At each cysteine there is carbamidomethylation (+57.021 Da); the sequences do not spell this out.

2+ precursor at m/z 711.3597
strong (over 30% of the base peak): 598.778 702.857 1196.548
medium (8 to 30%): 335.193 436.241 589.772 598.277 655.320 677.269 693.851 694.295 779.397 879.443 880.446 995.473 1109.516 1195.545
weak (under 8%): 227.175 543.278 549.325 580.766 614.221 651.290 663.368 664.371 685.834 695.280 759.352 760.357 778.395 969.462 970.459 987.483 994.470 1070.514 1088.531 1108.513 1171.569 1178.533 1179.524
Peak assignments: b2 227.175, y3 335.193, y4 436.241, b5 543.278, y5 549.325, y11^2+ 598.277, y6 663.368, b7 759.352, y7 778.395, y8 879.443, b9-NH3 969.462, y9 994.470, y10 1108.513, y11 1195.545
Putative peptide: LLSNDTDNLTTSK [0.99]
Mods: none
Neutral mass: 1420.705 Da
Order not fixed by the main ion series: T11-K13

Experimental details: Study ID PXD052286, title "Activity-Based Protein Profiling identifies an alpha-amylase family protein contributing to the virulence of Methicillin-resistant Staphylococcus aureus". The analysed material came from Staphylococcus aureus. Activity-based protein profiling was used to find active retaining glycosidases in methicillin-resistant Staphylococcus aureus as possible drug targets. Live USA300 JE2 cells were labelled with a cocktail of three biotinylated glycosidase probes or with DMSO vehicle, in three biological replicates, and the probe-bound proteins were enriched on streptavidin and identified by LC-MS/MS. Candidate enzymes were then tested by CRISPRi silencing for growth, biofilm formation and virulence. Recorded for this sample: strain: USA300 JE2; material: cells; medium: tryptic soy agar with 100 mM MgCl2; time: 24 h growth; extract: streptavidin enrichment of probe-labelled proteins. Peptides were generated by digestion with trypsin. Data were collected with CID fragmentation on LTQ Orbitrap.